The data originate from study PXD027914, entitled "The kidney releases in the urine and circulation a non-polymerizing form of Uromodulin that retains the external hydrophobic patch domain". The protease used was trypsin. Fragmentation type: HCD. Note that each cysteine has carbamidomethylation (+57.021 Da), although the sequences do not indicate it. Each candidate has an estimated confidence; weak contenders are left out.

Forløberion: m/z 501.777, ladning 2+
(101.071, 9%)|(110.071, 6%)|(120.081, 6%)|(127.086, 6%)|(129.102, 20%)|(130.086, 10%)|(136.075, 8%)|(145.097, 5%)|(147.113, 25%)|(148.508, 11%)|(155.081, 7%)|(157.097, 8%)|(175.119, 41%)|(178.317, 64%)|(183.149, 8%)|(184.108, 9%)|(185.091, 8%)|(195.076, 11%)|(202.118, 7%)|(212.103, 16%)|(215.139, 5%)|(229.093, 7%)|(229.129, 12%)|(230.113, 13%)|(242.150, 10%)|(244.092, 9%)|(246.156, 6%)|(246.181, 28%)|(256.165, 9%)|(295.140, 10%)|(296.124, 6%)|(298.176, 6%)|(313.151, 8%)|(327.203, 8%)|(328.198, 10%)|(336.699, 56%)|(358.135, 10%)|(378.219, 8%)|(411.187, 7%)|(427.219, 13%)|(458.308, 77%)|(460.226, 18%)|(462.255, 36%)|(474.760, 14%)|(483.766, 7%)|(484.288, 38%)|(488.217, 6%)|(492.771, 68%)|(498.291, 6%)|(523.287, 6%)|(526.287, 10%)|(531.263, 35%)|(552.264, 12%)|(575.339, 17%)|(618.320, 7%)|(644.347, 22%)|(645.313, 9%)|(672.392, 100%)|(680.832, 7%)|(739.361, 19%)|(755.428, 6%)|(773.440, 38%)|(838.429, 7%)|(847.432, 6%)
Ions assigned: 101.071 a1, 129.102 y1-H2O, 130.086 y1-NH3, 147.113 y1, 202.118 a2, 212.103 b2-H2O, 230.113 b2, 246.181 y2, 298.176 int PLS, 313.151 b3-H2O, 336.699 y6++, 378.219 y7-H2O++, 411.187 b4-NH3, 427.219 int PLSE, 462.255 y4, 492.771 parent-H2O++, 523.287 b5-H2O, 526.287 int PLSEV, 575.339 y5, 672.392 y6, 739.361 b7-H2O, 755.428 y7-H2O, 773.440 y7, 838.429 b8-H2O
Possible sequences:
1. QTTPLSEVK: 0.99
Modified residues: none
Theoretical neutral mass: 1001.5393 Da
Cleavages seen: 6 of 8
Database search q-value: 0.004
Specificity: one end was not made by the enzyme
Order taken from the database: Q1-T2, S6-E7